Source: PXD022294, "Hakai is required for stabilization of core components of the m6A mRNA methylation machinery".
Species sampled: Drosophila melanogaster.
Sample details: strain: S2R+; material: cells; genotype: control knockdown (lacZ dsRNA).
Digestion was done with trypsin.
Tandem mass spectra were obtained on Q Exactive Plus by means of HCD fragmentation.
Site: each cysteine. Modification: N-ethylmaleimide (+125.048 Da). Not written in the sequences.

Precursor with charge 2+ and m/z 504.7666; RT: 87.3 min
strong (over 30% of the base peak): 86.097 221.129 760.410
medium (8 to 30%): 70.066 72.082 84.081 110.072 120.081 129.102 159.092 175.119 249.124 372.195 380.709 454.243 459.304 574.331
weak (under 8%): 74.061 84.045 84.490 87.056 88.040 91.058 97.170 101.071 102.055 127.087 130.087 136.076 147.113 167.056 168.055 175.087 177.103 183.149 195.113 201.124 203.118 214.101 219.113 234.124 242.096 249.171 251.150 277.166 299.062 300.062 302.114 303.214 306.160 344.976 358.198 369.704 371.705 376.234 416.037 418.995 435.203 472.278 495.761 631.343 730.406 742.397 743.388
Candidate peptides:
- TFWDGVKR | confident
Chemical formula: C47H69N13O12 | Theoretical neutral mass: 1007.5189 Da | Explained intensity: 67% | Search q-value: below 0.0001 | Organism: Drosophila melanogaster | Measured neutral mass: 1007.519 Da
Explained peaks: 175.12 y1 +R; 303.21 y2 +K; 459.30 y4 +GV; 574.33 y5 +D; 760.41 y6 +W; 380.71 y6 2+; 454.24 y7 2+ +F; 249.12 b2 +TF; 435.20 b3 +W; 742.40 y6-H2O; 743.39 y6-NH3; 371.71 y6-H2O 2+; 372.20 y6-NH3 2+; 74.06 a1; 221.13 a2; 495.76 prec-H2O 2+; 302.11 int. WD; 72.08 imm(V); 84.08 imm(K-NH3); 88.04 imm(D); 120.08 imm(F); 159.09 imm(W)